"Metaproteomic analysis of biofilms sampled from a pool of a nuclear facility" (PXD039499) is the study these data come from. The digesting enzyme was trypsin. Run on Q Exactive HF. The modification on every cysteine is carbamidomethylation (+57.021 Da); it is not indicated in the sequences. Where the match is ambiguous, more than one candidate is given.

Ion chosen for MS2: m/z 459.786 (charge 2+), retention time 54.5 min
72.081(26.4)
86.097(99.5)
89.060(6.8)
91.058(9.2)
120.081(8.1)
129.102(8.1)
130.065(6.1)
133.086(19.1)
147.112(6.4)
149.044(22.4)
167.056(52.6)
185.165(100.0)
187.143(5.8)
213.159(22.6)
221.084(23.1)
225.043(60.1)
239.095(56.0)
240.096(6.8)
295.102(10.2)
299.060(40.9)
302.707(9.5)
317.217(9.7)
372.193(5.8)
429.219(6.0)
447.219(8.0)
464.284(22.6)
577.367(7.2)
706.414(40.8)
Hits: {"LVELFGIK": 0.99}
PTMs: none | Chemical formula: C45H75N9O11 | Explained intensity: 51% | Bonds covered: 5 of 7 | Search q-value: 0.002 | Observed mass: 917.557 Da
Peak assignments:
V immonium 72.081
L/I immonium 86.097
F immonium 120.081
y1-H2O 129.102
y1 147.112
a2 185.165
b2 213.159
y3 317.217
internal ELFG 447.219
y4 464.284
y5 577.367
y6 706.414